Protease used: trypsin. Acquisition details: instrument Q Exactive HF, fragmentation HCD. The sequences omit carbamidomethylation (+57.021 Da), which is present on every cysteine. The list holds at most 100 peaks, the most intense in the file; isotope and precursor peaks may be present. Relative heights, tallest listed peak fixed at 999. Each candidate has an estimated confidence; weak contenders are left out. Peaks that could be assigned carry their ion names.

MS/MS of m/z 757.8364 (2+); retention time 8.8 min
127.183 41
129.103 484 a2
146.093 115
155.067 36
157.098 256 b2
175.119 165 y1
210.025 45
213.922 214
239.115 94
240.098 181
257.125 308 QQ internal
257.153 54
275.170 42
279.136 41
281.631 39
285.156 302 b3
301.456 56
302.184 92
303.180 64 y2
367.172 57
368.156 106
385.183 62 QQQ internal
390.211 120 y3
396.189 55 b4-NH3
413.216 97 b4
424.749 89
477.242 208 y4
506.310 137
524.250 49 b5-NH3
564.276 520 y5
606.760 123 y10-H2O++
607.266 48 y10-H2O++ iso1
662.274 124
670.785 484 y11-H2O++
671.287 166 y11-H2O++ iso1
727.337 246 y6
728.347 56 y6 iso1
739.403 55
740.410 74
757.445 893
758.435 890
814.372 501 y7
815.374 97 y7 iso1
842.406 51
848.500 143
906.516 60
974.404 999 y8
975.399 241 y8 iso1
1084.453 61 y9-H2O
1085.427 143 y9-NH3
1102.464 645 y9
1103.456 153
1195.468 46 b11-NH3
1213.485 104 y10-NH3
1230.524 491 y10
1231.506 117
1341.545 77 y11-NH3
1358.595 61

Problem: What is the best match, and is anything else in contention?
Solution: GVQQQCSYSSSQR - 99%

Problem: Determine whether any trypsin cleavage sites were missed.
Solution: No site was missed.